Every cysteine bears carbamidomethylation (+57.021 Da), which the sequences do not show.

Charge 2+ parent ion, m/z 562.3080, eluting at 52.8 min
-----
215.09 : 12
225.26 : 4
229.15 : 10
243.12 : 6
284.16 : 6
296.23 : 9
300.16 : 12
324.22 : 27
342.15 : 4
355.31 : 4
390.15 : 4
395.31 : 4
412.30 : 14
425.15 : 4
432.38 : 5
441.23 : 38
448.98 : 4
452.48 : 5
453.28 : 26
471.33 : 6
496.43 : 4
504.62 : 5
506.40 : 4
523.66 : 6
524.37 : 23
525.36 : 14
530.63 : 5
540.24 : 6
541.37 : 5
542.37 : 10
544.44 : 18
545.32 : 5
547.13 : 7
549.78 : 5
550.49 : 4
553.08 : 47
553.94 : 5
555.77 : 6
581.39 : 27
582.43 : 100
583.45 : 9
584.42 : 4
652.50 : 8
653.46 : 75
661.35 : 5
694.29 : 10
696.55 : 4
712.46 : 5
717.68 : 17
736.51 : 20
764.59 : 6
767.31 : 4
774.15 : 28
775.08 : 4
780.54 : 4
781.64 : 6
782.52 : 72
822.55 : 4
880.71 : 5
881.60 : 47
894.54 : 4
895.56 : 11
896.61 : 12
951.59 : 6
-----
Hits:
1. EIVEAGLQEK(+8.01) (prob. 99%)
Molecular formula: C42[13C]6H82N10[15N]2O18
Explained intensity: 66%
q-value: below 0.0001
Protein match: Ribonuclease J 2 (rnj2, Q99UJ7)
Position in protein: 512-521
Annotated peaks: 215.09 (a2) | 225.26 (b2-18) | 243.12 (b2) | 284.16 (y2) | 324.22 (b3-18) | 395.31 (y3-17) | 412.30 (y3) | 441.23 (y8^2) | 453.28 (b4-18) | 471.33 (b4) | 524.37 (b5-18) | 525.36 (y4) | 542.37 (b5) | 553.08 (prec-18^2) | 581.39 (b6-18) | 582.43 (y5) | 583.45 (y5 isotope) | 653.46 (y6) | 712.46 (b7) | 782.52 (y7) | 822.55 (b8-18) | 881.60 (y8) | 951.59 (b9-18)

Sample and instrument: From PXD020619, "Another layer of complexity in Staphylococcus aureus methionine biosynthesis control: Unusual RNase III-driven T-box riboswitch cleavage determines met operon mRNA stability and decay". Taxonomy: Staphylococcus aureus subsp. aureus str. Newman. Proteins were proteolysed with trypsin. These are CID spectra. Fragment tolerance: 0.5 m/z.